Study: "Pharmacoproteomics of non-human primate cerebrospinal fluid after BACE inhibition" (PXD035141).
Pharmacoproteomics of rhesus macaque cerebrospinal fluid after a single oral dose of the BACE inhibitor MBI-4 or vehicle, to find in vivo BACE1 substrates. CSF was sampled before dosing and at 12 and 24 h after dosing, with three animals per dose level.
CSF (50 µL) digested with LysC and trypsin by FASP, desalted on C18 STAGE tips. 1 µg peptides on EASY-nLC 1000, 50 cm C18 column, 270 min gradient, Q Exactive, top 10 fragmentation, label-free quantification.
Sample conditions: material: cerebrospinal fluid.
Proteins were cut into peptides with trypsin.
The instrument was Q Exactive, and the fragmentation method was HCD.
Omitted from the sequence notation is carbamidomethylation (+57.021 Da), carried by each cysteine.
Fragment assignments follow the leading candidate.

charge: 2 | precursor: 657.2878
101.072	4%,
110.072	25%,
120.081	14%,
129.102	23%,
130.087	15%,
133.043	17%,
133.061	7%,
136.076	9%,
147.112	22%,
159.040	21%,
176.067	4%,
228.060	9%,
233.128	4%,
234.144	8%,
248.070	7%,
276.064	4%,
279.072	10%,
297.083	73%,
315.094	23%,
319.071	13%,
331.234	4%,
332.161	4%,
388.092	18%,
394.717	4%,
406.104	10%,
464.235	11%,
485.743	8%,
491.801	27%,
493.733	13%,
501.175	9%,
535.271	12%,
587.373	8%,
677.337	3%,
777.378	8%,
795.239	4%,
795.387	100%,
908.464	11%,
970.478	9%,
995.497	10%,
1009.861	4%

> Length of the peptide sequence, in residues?
Residue count: 11.

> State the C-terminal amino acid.
Lysine, K.

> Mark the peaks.
795.387 [y7] | 129.102 [y1-H2O] | 147.112 [y1] | 159.040 [b1] | 388.092 [b3-H2O] | 133.043 [C(cam) immonium] | 130.087 [y1-NH3] | 319.071 [b2] | 535.271 [y5] | 464.235 [y4] | 908.464 [y8] | 406.104 [b3] | 995.497 [y9] | 501.175 [b4-H2O] | 136.076 [Y immonium] | 777.378 [y7-H2O] | 234.144 [y2] | 248.070 [internal CS] | 332.161 [internal PYA]

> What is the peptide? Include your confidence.
(+43.01)-DCSLPYATESK (high)

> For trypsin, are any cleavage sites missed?
Zero.

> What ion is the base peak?
mz=795.387; ion=y7; description=the last 7 residues (PYATESK), charge 1+

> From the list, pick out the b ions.
b1, b2 and b3.